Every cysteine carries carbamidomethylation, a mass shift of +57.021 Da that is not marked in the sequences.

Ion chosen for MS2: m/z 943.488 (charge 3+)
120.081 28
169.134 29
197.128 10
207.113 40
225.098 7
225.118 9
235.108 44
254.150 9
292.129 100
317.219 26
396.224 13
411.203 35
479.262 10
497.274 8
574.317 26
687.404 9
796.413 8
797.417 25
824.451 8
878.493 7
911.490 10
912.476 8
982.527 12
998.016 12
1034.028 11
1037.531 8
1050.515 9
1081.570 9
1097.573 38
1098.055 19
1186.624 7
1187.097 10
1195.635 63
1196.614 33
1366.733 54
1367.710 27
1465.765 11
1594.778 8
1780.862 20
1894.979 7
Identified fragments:
317.219: y3
574.317: y6
687.404: y7
824.451: y8
911.490: y9
982.527: y10
1196.614: y12
1366.733: y14
998.016: y20(2+)
1097.573: y23(2+)
1195.635: y25(2+)
235.108: b2
292.129: b3
1186.624: y25-18(2+)
1187.097: y25-17(2+)
207.113: a2
169.134: int. PV-28
197.128: int. PV
225.098: int. SH
254.150: int. PVG
396.224: int. PVGAA
497.274: int. PVGAAT
120.081: imm F
Top hit: SFGFPVGAATLADEVGIDVASHIAADLGK - probable, 90%
Chemical formula: C127H198N32O41; Theoretical neutral mass: 2827.4392 Da; Backbone bonds with an ion: 13 of 28; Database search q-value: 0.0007; Observed mass: 2827.442 Da; Stretches of unproven order: S1-F2, P5-V6, G7-A9, T10-V15, G16-I17, D18-V19, A24-D26, L27-K29

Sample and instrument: Origin (species): Periplaneta americana. Conditions of this sample: material: brain tissue; treatment: commercial pesticide (Laxman Rekha). Cleavage enzyme: trypsin. Fragment spectra were generated by HCD and measured on Q Exactive.